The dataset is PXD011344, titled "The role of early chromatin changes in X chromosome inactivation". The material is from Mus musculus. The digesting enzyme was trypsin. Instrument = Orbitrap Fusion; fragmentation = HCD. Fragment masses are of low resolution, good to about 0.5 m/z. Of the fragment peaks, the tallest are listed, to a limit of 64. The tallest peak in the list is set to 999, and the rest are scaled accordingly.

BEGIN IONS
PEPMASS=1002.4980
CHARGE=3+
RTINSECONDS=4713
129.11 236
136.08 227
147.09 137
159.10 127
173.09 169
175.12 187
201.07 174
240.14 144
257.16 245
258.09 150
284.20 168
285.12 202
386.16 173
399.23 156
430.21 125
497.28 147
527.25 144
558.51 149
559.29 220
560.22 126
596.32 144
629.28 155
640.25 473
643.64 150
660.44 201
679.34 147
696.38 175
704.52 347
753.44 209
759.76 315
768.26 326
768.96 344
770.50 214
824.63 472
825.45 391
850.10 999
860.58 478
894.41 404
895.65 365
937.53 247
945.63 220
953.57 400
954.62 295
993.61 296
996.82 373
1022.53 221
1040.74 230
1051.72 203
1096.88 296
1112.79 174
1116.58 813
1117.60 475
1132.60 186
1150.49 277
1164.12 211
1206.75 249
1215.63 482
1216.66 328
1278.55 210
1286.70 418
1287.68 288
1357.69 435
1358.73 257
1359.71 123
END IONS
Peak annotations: 1116.58 (y9) | 1215.63 (y10) | 860.58 (b15 2+) | 1117.60 (y9 13C) | 640.25 (y5) | 824.63 (y7 or b14 2+) | 1357.69 (y12) | 1286.70 (y11) | 894.41 (b8) | 953.57 (y8) | 996.82 (precursor-H2O 3+) | 704.52 (b12 2+) | 1216.66 (y10 13C) | 768.26 (b13 2+) | 954.62 (y8 13C) | 1287.68 (y11 13C) | 1150.49 (b10) | 1358.73 (y12 13C) | 129.11 (y1-H2O) | 136.08 (Y immonium) | 1022.53 (b9) | 945.63 (b17 2+) | 1278.55 (b11) | 753.44 (y6) | 1132.60 (b10-H2O) | 201.07 (b2) | 173.09 (a2) | 284.20 (y2) | 399.23 (y3) | 679.34 (y12 2+) | 527.25 (y4) | 596.32 (b5) | 147.09 (y1)
What it could be:
1. EAEHEGLQQQQEQLAAVYEALLQDHK | high, 90%
Modified residues: none | Calculated monoisotopic mass: 3004.4526 Da | Intensity explained: 58% | Observed mass: 3004.472 Da